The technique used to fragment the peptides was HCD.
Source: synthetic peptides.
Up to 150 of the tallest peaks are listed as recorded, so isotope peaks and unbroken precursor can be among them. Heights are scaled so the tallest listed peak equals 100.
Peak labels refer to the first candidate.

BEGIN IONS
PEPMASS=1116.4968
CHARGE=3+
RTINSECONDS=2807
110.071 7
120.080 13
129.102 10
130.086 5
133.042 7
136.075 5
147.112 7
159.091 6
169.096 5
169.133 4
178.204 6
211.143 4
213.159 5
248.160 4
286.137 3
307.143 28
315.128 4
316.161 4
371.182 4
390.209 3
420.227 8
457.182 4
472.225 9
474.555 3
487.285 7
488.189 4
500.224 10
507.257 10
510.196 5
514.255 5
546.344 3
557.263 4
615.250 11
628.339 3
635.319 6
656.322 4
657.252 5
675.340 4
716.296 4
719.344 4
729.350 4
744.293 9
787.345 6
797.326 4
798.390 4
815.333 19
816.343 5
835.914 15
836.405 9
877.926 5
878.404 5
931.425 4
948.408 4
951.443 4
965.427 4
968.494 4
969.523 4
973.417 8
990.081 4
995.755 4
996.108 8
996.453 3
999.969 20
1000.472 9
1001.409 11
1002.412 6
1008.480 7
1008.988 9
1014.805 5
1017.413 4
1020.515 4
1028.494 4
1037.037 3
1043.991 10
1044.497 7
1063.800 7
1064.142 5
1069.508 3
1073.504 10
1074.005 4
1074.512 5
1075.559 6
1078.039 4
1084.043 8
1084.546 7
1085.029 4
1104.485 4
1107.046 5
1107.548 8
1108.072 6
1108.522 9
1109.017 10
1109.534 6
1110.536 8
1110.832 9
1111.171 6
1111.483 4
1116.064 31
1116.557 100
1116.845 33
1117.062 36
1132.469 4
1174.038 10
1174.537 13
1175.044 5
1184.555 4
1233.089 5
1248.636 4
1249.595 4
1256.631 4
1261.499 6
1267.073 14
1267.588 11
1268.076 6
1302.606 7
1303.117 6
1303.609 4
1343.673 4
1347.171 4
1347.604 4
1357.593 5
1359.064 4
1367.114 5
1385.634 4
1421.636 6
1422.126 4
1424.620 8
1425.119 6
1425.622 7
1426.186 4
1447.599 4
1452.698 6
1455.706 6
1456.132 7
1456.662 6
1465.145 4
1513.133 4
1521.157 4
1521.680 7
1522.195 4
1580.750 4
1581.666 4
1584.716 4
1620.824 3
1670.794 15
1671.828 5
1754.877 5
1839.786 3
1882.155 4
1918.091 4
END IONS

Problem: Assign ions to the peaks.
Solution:
ion	m/z
imm. H	110.071
imm. F	120.080
y1-H2O	129.102
y1-NH3	130.086
imm. C(cam)	133.042
imm. Y	136.075
y1	147.112
imm. W	159.091
y2	307.143
int. EAGG	315.128
y3	420.227
int. FGHD	457.182
b5	500.224
y4	507.257
b6	615.250
y5	635.319
a7	716.296
y12-H2O^2	719.344
b7	744.293
b15^2	797.326
y6	798.390
b8	815.333
b8 iso1	816.343
y15^2	877.926
y16^2	951.443
b19-H2O^2	973.417
y18-NH3^2	999.969
y18-NH3^2 iso1	1000.472
b9	1001.409
b9 iso1	1002.412
y18^2	1008.480
y18^2 iso1	1008.988
y19^2	1043.991
y19^2 iso1	1044.497
y28^3	1063.800
y28^3 iso1	1064.142
y20^2	1108.522
y20^2 iso1	1109.017
parent-NH3^3	1110.832
parent-NH3^3 iso1	1111.171
b10	1132.469
y21^2	1174.038
y21^2 iso1	1174.537
y21^2 iso2	1175.044
y9	1184.555
b11	1261.499
y22^2	1267.073
y23^2	1302.606
y23^2 iso1	1303.117
y23^2 iso2	1303.609
y24^2	1367.114
y25^2	1424.620
y25^2 iso1	1425.119
y25^2 iso2	1425.622
y12	1455.706
b27-NH3^2	1456.132
y27-NH3^2	1513.133
b28^2	1521.157
y27^2	1521.680
y13	1584.716

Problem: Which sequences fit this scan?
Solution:
1. SAFGHDEAWMEAGGFGLEAAERTEYQSLC(+57.02)K - 0.99